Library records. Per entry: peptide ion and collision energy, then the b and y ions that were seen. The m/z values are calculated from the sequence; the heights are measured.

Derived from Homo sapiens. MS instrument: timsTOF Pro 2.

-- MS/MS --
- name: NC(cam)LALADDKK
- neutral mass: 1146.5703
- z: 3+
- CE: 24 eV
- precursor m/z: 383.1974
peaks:
275.081, 688 (b2) | 288.653, 664 (y5^2+) |
380.714, 288 (y7^2+) | 388.165, 658 (b3) |
390.235, 376 (y3) | 459.202, 382 (b4) |
505.262, 999 (y4) | 576.299, 517 (y5) |
689.383, 564 (y6) | 760.420, 276 (y7) |
873.504, 317 (y8)

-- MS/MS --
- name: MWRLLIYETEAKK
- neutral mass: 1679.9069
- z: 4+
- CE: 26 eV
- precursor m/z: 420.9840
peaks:
275.208, 73 (y2) | 346.245, 859 (y3) |
434.724, 683 (y7^2+) | 474.228, 933 (b3) |
475.287, 999 (y4) | 576.335, 309 (y5) |
587.312, 816 (b4) | 700.396, 823 (b5) |
705.378, 389 (y6) | 813.480, 588 (b6) |
868.441, 742 (y7) | 976.544, 816 (b7)

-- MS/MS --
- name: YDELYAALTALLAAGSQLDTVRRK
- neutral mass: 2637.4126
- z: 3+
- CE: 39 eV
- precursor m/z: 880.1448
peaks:
279.098, 584 (b2) | 408.140, 999 (b3) |
521.224, 839 (b4) | 580.331, 704 (y10^2+) |
651.368, 504 (y12^2+) | 684.288, 470 (b5) |
755.325, 355 (b6) | 764.452, 370 (y14^2+) |
799.970, 330 (y15^2+) | 826.362, 684 (b7) |
850.494, 669 (y16^2+) | 907.036, 470 (y17^2+) |
939.446, 345 (b8) | 942.555, 420 (y18^2+) |
978.073, 634 (y19^2+) | 1040.494, 435 (b9) |
1059.605, 809 (y20^2+) | 1116.147, 370 (y21^2+) |
1180.668, 440 (y22^2+)

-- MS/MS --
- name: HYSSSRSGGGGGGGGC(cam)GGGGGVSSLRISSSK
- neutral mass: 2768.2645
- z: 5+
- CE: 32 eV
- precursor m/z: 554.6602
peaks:
234.145, 396 (y2) | 301.130, 408 (b2) |
408.209, 30 (y4) | 439.259, 261 (y8^2+) |
482.775, 651 (y9^2+) | 488.715, 291 (b10^2+) |
517.226, 165 (b11^2+) | 521.293, 219 (y5) |
532.309, 333 (y10^2+) | 545.737, 303 (b12^2+) |
560.820, 375 (y11^2+) | 574.247, 420 (b13^2+) |
589.330, 417 (y12^2+) | 602.758, 999 (b14^2+) |
617.841, 279 (y13^2+) | 631.269, 747 (b15^2+) |
646.352, 336 (y14^2+) | 674.863, 450 (y15^2+) |
711.284, 234 (b16^2+) | 718.327, 225 (b6) |
739.795, 522 (b17^2+) | 790.478, 141 (y7) |
862.380, 294 (b8) | 877.510, 279 (y8) |
964.542, 330 (y9) | 1063.611, 135 (y10) |
1120.632, 183 (y11) | 1177.654, 60 (y12) |
1234.675, 129 (y13)

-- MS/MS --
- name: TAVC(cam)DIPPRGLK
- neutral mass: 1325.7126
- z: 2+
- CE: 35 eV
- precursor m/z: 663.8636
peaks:
260.197, 64 (y2) | 272.160, 83 (b3) |
317.218, 66 (y3) | 432.191, 81 (b4) |
473.319, 77 (y4) | 547.218, 234 (b5) |
570.372, 71 (y5) | 660.302, 80 (b6) |
667.425, 999 (y6) | 757.355, 56 (b7) |
780.509, 119 (y7) | 895.536, 138 (y8) |
1010.509, 39 (b9) | 1055.567, 275 (y9) |
1067.530, 50 (b10) | 1154.635, 90 (y10) |
1180.614, 56 (b11) | 1225.672, 61 (y11)

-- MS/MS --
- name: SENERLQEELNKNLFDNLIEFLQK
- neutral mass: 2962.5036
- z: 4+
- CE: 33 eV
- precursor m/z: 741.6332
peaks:
493.731, 851 (b8^2+) | 535.324, 655 (y4) |
558.252, 797 (b9^2+) | 614.794, 837 (b10^2+) |
616.269, 587 (b5) | 664.366, 810 (y5) |
729.353, 621 (b6) | 735.863, 169 (b12^2+) |
777.451, 857 (y6) | 849.426, 999 (b14^2+) |
857.411, 661 (b7) | 890.535, 668 (y7) |
922.961, 162 (b15^2+) | 980.474, 932 (b16^2+) |
986.454, 614 (b8) | 989.536, 628 (y16^2+) |
1004.578, 88 (y8) | 1037.495, 702 (b17^2+) |
1094.037, 493 (b18^2+) | 1115.496, 142 (b9) |
1119.604, 486 (y9) | 1266.673, 364 (y10)

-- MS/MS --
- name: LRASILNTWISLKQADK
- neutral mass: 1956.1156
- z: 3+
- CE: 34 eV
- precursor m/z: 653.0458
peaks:
262.140, 43 (y2) | 333.177, 28 (y3) |
395.227, 143 (y7^2+) | 435.264, 260 (b8^2+) |
451.769, 145 (y8^2+) | 461.235, 144 (y4) |
528.303, 193 (b9^2+) | 541.346, 133 (b5) |
544.809, 111 (y9^2+) | 584.846, 100 (b10^2+) |
589.330, 216 (y5) | 595.332, 155 (y10^2+) |
628.362, 209 (b11^2+) | 652.354, 125 (y11^2+) |
654.430, 377 (b6) | 702.414, 184 (y6) |
768.473, 270 (b7) | 789.446, 999 (y7) |
812.980, 161 (b14^2+) | 848.499, 175 (b15^2+) |
869.520, 242 (b8) | 902.531, 308 (y8) |
906.012, 161 (b16^2+) | 1055.600, 173 (b9) |
1088.610, 85 (y9) | 1168.684, 103 (b10) |
1189.658, 163 (y10) | 1255.716, 109 (b11) |
1303.700, 81 (y11) | 1368.800, 83 (b12)